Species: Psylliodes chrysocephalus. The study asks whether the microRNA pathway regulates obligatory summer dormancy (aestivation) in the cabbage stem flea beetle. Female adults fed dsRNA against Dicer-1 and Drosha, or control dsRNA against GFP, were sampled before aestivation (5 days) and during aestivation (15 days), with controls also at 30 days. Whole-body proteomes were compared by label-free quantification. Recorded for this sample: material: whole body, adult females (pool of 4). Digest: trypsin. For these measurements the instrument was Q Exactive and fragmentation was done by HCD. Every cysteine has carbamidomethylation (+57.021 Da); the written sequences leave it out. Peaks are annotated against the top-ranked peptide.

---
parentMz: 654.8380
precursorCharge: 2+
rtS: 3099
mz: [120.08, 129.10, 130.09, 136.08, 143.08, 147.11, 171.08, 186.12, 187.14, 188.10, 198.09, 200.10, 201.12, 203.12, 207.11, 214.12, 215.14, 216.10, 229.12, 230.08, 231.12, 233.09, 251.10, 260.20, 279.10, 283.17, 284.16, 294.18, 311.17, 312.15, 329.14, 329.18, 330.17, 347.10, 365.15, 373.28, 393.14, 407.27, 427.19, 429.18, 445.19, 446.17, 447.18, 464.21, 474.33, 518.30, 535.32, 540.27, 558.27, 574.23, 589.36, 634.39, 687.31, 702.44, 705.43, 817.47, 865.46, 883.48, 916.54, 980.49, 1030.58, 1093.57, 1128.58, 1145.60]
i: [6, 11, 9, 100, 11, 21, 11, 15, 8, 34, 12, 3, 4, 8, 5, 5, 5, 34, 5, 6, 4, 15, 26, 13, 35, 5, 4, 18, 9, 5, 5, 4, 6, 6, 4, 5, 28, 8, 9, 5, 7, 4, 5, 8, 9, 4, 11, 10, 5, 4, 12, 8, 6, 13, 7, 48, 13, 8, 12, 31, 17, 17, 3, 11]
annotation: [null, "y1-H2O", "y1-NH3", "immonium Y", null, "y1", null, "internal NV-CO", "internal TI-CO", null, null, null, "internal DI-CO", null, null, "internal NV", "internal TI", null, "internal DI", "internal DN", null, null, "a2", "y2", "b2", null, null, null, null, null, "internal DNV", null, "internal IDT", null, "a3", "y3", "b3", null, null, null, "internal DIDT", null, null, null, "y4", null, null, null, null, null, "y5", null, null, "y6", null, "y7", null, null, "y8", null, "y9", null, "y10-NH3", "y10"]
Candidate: YDNVDIDTIIK
Probability correct: 99%
Also possible: none close
Elemental formula: C58H93N13O21 | Matched intensity: 56% | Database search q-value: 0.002 | Organism: Psylliodes chrysocephalus | Neutral mass: 1307.661 Da | Stretches of unproven order: none